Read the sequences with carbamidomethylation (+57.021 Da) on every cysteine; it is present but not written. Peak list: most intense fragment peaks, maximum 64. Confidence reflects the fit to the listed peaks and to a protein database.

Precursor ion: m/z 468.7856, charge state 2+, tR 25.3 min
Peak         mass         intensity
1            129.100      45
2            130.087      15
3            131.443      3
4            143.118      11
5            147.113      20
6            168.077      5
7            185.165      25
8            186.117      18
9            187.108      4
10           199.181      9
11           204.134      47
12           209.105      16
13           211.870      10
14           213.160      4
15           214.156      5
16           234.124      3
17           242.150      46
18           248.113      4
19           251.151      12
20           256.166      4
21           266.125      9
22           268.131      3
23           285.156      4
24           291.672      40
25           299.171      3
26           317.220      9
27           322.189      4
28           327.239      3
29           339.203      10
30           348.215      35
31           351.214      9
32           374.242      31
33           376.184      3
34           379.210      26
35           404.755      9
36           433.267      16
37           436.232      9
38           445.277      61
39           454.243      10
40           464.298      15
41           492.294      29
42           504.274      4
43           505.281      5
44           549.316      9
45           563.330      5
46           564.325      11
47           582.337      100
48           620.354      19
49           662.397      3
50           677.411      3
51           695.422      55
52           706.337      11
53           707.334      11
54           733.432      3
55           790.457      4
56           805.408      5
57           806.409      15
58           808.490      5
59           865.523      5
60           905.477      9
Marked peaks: [(147.113, "y1+"), (204.134, "y2+"), (317.220, "y3+"), (374.242, "y4+"), (445.277, "y5+"), (582.337, "y6+"), (291.672, "y6++"), (695.422, "y7+"), (348.215, "y7++"), (404.755, "y8++"), (865.523, "y9+"), (433.267, "y9++"), (242.150, "b3+"), (492.294, "b5+"), (563.330, "b6+"), (620.354, "b7+"), (733.432, "b8+"), (790.457, "b9+"), (130.087, "y1-NH3+"), (187.108, "y2-NH3+"), (214.156, "a3+"), (464.298, "a5+"), (209.105, "internal-HA"), (251.151, "internal-IH"), (266.125, "internal-HAG"), (299.171, "internal-AGIG"), (322.189, "internal-IHA"), (379.210, "internal-IHAG")]
Candidate sequences: {"AGIIHAGIGK": 0.99}
Elemental formula: C42H73N13O11
Theoretical neutral mass: 935.5553 Da
Bond coverage: 9 of 9
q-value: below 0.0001
Protein match: Large ribosomal subunit protein uL1 (rplA, Q57CP5)
Precursor neutral mass: 935.557 Da
Residues whose order the peaks leave open: none

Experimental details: Species sampled: Brucella abortus. Experimental condition: strain: 104-M; material: cells. Protease used: trypsin. Analysis was carried out on Q Exactive.